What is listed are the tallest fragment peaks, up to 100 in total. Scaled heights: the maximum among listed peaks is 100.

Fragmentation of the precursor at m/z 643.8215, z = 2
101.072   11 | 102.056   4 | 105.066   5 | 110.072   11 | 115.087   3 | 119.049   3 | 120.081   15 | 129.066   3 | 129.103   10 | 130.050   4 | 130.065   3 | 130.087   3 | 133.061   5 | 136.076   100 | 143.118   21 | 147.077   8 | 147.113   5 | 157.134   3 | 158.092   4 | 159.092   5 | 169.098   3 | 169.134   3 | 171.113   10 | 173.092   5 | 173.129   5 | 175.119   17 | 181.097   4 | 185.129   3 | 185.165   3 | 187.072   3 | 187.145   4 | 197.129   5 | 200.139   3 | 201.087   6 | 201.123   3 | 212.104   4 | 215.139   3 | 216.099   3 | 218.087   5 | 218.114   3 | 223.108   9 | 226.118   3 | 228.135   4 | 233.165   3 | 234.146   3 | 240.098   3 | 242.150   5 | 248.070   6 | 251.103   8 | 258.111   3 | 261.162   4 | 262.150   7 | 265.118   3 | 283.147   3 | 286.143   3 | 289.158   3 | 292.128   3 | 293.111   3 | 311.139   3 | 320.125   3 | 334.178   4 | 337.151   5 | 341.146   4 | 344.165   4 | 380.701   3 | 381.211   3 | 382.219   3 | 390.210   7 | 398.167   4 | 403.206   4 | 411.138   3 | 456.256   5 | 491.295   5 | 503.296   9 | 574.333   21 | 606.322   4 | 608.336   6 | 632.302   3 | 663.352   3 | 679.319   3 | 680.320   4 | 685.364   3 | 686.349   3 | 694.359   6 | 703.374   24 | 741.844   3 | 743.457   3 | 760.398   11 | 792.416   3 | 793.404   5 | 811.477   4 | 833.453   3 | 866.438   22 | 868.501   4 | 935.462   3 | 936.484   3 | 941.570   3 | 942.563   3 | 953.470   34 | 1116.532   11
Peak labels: 175.119 = y1, 262.150 = y2, 390.210 = y3, 503.296 = y4, 574.333 = y5, 703.374 = y6, 866.438 = y7, 953.470 = y8, 1116.532 = y9, 171.113 = b2, 334.178 = b3, 158.092 = y1-NH3, 685.364 = y6-H2O, 686.349 = y6-NH3, 935.462 = y8-H2O, 143.118 = a2, 157.134 = AL-CO internal, 173.092 = EA-CO internal, 185.129 = AL internal, 201.087 = EA internal, 216.099 = QS internal, 223.108 = YS-CO internal, 242.150 = LQ internal, 251.103 = YS internal, 101.072 = immonium Q, 102.056 = immonium E, 136.076 = immonium Y
Sequences that fit: {"GLYSYEALQSR": "99%"}
Mods: none
Theoretical neutral mass: 1285.6303 Da
Intensity explained: 54%
Bonds covered: 9 of 10
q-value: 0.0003
Order taken from the database: G1-L2

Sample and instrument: Proteolytic enzyme: trypsin. The measurements were made on Q Exactive.